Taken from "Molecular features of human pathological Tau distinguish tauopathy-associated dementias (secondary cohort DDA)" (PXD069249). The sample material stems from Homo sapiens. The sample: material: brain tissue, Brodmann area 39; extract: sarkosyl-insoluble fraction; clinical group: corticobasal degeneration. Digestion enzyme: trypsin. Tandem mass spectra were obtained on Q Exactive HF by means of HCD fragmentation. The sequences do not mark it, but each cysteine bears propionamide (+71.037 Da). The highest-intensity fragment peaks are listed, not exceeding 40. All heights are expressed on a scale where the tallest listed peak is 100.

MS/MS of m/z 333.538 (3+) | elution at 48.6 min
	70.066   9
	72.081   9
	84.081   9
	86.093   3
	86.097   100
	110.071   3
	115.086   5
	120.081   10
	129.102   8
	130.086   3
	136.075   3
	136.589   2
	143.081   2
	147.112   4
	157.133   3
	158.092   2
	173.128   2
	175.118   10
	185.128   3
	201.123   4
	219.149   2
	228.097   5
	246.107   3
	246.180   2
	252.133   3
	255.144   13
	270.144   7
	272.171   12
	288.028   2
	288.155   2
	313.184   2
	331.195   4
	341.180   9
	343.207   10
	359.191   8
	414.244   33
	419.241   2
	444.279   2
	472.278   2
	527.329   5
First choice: LSSAIIAAPR
Estimated confidence: high
Chemical formula: C44H79N13O13 | Calculated monoisotopic mass: 997.5920 Da | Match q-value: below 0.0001
Interpreted peaks: 70.066: Imm-P; 86.097: Imm-L/I; 115.086: internal AA-CO; 136.589: y2²⁺; 143.081: internal AA; 157.133: internal AI-CO; 158.092: y1-NH3; 173.128: a2; 175.118: y1; 185.128: internal AI; 201.123: b2; 228.097: internal SSA-H2O; 246.107: internal SSA; 255.144: y2-NH3; 270.144: b3-H2O; 272.171: y2; 288.155: b3; 331.195: a4; 341.180: b4-H2O; 343.207: y3; 359.191: b4; 414.244: y4; 444.279: a5; 472.278: b5; 527.329: y5